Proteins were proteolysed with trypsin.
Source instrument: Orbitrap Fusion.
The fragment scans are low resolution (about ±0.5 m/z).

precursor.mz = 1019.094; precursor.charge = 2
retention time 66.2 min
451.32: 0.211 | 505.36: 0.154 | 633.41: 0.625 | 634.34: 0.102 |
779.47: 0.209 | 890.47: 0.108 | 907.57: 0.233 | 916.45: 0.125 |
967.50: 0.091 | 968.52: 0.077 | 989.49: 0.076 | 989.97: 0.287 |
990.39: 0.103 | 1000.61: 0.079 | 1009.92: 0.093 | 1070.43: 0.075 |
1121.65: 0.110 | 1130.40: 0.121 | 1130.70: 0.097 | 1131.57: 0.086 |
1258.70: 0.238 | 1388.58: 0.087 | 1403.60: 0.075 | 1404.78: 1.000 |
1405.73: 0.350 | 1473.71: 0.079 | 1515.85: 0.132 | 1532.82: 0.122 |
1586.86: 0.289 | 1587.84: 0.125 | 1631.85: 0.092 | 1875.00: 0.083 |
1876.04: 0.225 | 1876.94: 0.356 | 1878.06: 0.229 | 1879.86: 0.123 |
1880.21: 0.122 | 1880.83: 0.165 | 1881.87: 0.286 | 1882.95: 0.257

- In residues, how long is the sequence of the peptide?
  Its length is 13 residues.

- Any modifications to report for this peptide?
  Yes. On the peptide: a TMTpro tag on the N-terminus and a TMTpro tag on K13.

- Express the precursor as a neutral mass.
  It comes to 2036.173 Da, via (m/z − 1.00728) × 2.

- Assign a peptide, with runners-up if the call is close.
  (tmtpro)-TVQPGETIQSQIK(tmtpro)
Probability correct: 99%

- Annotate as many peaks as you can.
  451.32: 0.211 y1 | 505.36: 0.154 b2 | 633.41: 0.625 b3 | 634.34: 0.102 b3 isotope |
779.47: 0.209 y4 | 890.47: 0.108 y5-NH3 | 907.57: 0.233 y5 | 916.45: 0.125 b6 |
967.50: 0.091 ? | 968.52: 0.077 ? | 989.49: 0.076 a7 | 989.97: 0.287 ? |
990.39: 0.103 ? | 1000.61: 0.079 b7-NH3 | 1009.92: 0.093 precursor-H2O++ | 1070.43: 0.075 ? |
1121.65: 0.110 y7 | 1130.40: 0.121 ? | 1130.70: 0.097 b8 | 1131.57: 0.086 b8 isotope |
1258.70: 0.238 b9 | 1388.58: 0.087 ? | 1403.60: 0.075 ? | 1404.78: 1.000 y10 |
1405.73: 0.350 y10 isotope | 1473.71: 0.079 b11 | 1515.85: 0.132 y11-NH3 | 1532.82: 0.122 y11 |
1586.86: 0.289 b12 | 1587.84: 0.125 b12 isotope | 1631.85: 0.092 y12 | 1875.00: 0.083 ? |
1876.04: 0.225 ? | 1876.94: 0.356 ? | 1878.06: 0.229 ? | 1879.86: 0.123 ? |
1880.21: 0.122 ? | 1880.83: 0.165 ? | 1881.87: 0.286 ? | 1882.95: 0.257 ?